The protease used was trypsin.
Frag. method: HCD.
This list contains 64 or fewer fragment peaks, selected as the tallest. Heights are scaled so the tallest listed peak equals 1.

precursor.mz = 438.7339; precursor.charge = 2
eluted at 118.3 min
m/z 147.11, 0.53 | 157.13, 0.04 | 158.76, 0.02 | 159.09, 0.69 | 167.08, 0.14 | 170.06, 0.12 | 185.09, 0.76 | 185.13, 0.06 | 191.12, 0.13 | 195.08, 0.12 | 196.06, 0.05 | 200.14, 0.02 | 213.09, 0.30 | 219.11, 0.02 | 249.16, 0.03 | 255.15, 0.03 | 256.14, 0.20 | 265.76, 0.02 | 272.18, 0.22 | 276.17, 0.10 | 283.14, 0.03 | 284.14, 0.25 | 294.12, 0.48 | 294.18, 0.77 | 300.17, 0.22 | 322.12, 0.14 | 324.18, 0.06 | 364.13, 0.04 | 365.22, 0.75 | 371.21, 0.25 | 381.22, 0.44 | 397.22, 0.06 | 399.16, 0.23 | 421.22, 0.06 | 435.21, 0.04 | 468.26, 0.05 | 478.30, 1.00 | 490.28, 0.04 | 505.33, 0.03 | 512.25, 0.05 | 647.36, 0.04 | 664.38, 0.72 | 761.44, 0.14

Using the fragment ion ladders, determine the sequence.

The precursor ion at m/z 438.7339 carries charge 2+, so its neutral mass is 875.453 Da.

y series, reading in from the C-terminus, initial value water plus a proton (19.018):
y1 147.11: +128.09 = K
y2 294.18: +147.07 = F
y3 365.22: +71.04 = A
y4 478.30: +113.08 = L/I
y5 664.38: +186.08 = W
y6 761.44: +97.06 = P
Delta mass, final y ion to intact peptide (MH+): 115.02 = D

b-ion series, N-terminus onward, starting at 1.007 (a proton):
b2 213.09: +212.08 = a gap that may be D + P (this step gives no order)
b3 399.16: +186.07 = W
b4 512.25: +113.09 = L/I
What remains between the final b ion and the whole peptide (MH+, less water)? 346.20 = residues left unassigned

The matched peptide is DPWLAFK, calculated mass 875.454 Da. Telling L from I takes more than these masses.

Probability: 99%
Peak identities: y1 = 147.11 | y2 = 294.18 | y3 = 365.22 | y4 = 478.30 | y5 = 664.38 | y6 = 761.44 | y6^2+ = 381.22 | b2 = 213.09 | b3 = 399.16 | b4 = 512.25 | y2-18 = 276.17 | y5-17 = 647.36 | y5-17^2+ = 324.18 | b2-18 = 195.08 | a2 = 185.09 | internal LA-28 = 157.13 | internal LA = 185.13 | internal AF-28 = 191.12 | internal AF = 219.11 | internal PW-28 = 256.14 | internal WL-28 = 272.18 | internal PW = 284.14 | internal WL = 300.17 | internal WLA = 371.21 | internal PWL = 397.22 | internal PWLA = 468.26 | imm(W) = 159.09